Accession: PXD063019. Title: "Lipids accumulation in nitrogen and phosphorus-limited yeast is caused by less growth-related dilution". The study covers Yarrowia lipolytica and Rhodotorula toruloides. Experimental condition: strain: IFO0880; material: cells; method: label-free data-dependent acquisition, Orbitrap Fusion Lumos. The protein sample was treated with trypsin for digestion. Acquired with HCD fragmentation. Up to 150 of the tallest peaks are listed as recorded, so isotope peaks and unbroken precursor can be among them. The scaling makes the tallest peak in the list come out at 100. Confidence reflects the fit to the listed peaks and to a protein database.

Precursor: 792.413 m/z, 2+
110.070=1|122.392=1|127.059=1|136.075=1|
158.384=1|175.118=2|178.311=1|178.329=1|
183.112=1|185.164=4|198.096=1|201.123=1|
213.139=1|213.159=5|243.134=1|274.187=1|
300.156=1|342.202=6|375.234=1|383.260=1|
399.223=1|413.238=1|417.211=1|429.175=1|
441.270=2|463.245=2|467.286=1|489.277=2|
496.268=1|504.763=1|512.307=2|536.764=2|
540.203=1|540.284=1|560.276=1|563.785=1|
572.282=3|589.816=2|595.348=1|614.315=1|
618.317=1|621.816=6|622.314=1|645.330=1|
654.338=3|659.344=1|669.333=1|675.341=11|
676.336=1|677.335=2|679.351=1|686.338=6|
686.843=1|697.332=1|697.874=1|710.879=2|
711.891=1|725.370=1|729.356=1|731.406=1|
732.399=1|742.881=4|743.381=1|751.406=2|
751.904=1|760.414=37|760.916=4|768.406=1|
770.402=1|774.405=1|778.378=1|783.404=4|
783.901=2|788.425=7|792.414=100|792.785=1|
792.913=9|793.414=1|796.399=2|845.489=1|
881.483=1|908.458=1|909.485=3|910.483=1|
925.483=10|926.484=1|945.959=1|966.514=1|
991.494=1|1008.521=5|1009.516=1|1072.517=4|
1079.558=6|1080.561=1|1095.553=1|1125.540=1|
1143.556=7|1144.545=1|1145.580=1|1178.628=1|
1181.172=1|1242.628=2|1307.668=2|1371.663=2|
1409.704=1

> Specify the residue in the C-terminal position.
Residue: arginine (R).

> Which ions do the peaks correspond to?
792.414 precursor(2+)
760.414 precursor-CH4SO(2+)
675.341 y6
925.483 y8
792.913 precursor(2+) 13C
788.425 y7
1143.556 y10
342.202 b3
686.338 y12(2+)
1079.558 y10-CH4SO
621.816 y11(2+)
213.159 b2
1008.521 y9-CH4SO
1072.517 y9
185.164 a2
783.404 precursor-H2O(2+)
760.916 precursor-CH4SO(2+) 13C
742.881 y13(2+)
572.282 y10(2+)
909.485 b8
654.338 y12-CH4SO(2+)
1242.628 y11
175.118 y1
1371.663 y12
589.816 y11-CH4SO(2+)
796.399 b7
489.277 y4
463.245 y8(2+)
441.270 b4
783.901 precursor-H2O(2+) 13C
677.335 y12-H2O(2+)
512.307 b5
1307.668 y12-CH4SO
710.879 y13-CH4SO(2+)
536.764 y9(2+)
1178.628 y11-CH4SO
540.284 y10-CH4SO(2+)
732.399 b7-CH4SO
845.489 b8-CH4SO
768.406 a7
793.414 precursor(2+) 13C2
659.344 b6
413.238 LEVA internal
926.484 y8 13C
1409.704 b13
243.134 LE internal
618.317 y5
622.314 y11(2+) 13C
595.348 b6-CH4SO
110.070 imm(H)
1095.553 b10
686.843 y12(2+) 13C
274.187 y2
1009.516 y9-CH4SO 13C
504.763 y9-CH4SO(2+)
908.458 y8-NH3
375.234 y3
881.483 a8
1080.561 y10-CH4SO 13C
300.156 EVA internal
201.123 TV internal
743.381 y13(2+) 13C
966.514 b9
1125.540 y10-H2O
910.483 b8 13C
183.112 TV-H2O internal

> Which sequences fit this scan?
VLEVAM(+15.99)HLGENTVR
Estimated confidence: 99%

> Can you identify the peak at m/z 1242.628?
You are looking at y11 at m/z 1242.628, which corresponds to the last 11 residues (VAMHLGENTVR), charge 1+.

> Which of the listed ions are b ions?
b2, b3, b4, b5, b6, b7, b8, b9, b10 and b13.

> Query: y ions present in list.
y1, y2, y3, y4, y5, y6, y7, y8, y9, y10, y11, y12 and y13.